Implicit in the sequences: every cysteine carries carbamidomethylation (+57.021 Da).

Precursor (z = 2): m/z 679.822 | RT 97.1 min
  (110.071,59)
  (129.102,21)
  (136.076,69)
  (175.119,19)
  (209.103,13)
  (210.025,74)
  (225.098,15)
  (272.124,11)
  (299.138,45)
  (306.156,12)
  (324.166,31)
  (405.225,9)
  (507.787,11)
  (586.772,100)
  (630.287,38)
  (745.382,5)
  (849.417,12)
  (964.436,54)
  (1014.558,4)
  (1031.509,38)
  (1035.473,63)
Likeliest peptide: VSHADSIEDMVR
Est. probability: 0.99
Modified residues: none
Formula: C55H91N17O21S
Calculated mass: 1357.6296 Da
Backbone bonds with an ion: 8 of 11
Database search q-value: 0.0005
Protein match: Formyltetrahydrofolate deformylase (purU-II, Q88N49)
Measured neutral mass: 1357.629 Da
Residues the ladder does not order: I7-D9, M10-V11
Peak assignments:
y10 2+	586.772
y9	1035.473
imm. H	110.071
y8	964.436
b6 2+	299.138
y11 2+	630.287
b3	324.166
y1	175.119
internal SH	225.098
internal HA	209.103
b3-H2O	306.156
y7	849.417
y3	405.225

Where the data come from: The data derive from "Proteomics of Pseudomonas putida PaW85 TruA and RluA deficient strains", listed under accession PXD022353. Biological source: Pseudomonas putida KT2440. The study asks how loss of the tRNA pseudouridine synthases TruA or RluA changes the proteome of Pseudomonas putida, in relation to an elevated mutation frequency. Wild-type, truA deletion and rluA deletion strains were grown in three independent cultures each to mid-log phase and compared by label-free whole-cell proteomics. The proteins had been digested by trypsin. Spectrometer: LTQ Orbitrap XL.